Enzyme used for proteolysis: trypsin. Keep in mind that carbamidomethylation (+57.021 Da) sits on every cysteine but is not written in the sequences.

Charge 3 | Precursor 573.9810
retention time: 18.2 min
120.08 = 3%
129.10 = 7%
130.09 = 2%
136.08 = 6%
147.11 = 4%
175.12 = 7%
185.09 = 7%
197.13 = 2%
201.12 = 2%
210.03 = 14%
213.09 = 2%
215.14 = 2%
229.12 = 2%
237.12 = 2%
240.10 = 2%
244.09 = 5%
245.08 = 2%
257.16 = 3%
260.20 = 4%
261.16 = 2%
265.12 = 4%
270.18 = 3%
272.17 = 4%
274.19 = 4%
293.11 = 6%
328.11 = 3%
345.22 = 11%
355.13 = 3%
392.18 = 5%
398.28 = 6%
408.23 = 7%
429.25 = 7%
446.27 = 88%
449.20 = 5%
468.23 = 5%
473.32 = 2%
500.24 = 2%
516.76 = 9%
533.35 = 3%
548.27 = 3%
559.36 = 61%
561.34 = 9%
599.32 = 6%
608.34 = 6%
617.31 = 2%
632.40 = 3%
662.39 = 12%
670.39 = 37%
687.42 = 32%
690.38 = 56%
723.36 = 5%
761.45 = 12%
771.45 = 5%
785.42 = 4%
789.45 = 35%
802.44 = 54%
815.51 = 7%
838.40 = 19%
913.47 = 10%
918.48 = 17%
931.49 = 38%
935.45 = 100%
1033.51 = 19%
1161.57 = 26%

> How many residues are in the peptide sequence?
Peptide length = 15 residues.

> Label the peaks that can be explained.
{"136.08": "imm Y", "175.12": "y1", "197.13": "int. IT-H2O", "201.12": "int. EV-CO", "215.14": "int. IT", "229.12": "int. EV", "244.09": "int. DQ", "245.08": "int. ED", "257.16": "y2-NH3", "265.12": "int. YE-CO", "270.18": "int. LGV", "272.17": "b5-H2O++", "274.19": "y2", "293.11": "int. YE", "345.22": "y3", "392.18": "int. VYE", "398.28": "b4", "429.25": "y4-NH3", "446.27": "y4", "449.20": "int. GVYE", "533.35": "a5", "559.36": "y5", "561.34": "b5", "662.39": "a6", "670.39": "y6-NH3", "687.42": "y6", "690.38": "b6", "761.45": "a7", "771.45": "b7-H2O", "785.42": "y7-NH3", "789.45": "b7", "802.44": "y7", "913.47": "y8-H2O", "918.48": "b8", "931.49": "y8", "1033.51": "b9", "1161.57": "b10"}

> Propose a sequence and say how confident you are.
KLGVYEVEDQITAVR
Posterior probability: 99%
Other candidates: none found
Likely co-fragmented peptide: DPPDDSLFGGK [z=2] - y1 147.11, b2 213.09, y3 261.16, y4 408.23, y6 608.34, y8 838.40, y9 935.45